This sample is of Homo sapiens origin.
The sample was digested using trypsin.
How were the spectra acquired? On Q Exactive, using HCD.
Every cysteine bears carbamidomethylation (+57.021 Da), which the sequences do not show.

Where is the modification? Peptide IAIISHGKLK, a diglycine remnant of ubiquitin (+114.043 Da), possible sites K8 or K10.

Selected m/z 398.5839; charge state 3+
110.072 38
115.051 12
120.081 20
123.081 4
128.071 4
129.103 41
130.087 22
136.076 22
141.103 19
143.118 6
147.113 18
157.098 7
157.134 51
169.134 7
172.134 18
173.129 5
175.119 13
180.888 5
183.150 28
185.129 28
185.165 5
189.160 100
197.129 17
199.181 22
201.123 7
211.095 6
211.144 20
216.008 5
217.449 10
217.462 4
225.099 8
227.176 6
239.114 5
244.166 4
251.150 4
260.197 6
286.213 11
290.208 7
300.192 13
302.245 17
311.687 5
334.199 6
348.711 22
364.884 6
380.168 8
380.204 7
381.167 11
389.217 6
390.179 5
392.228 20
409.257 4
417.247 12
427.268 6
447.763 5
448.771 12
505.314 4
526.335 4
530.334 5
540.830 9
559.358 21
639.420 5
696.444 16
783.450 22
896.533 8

The site is K8: IAIISHGK[+114.0429]LK. Fits K8, not K10: y1 at 147.113 and y2 at 260.197.

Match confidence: 0.99
Peak annotations: 110.07 = immonium H, 129.10 = y1-18, 130.09 = y1-17, 147.11 = y1, 157.13 = a2, 185.13 = b2, 260.20 = y2, 348.71 = y5^2, 392.23 = y6^2, 448.77 = y7^2, 505.31 = y8^2, 540.83 = y9^2, 559.36 = y4, 783.45 = y6, 896.53 = y7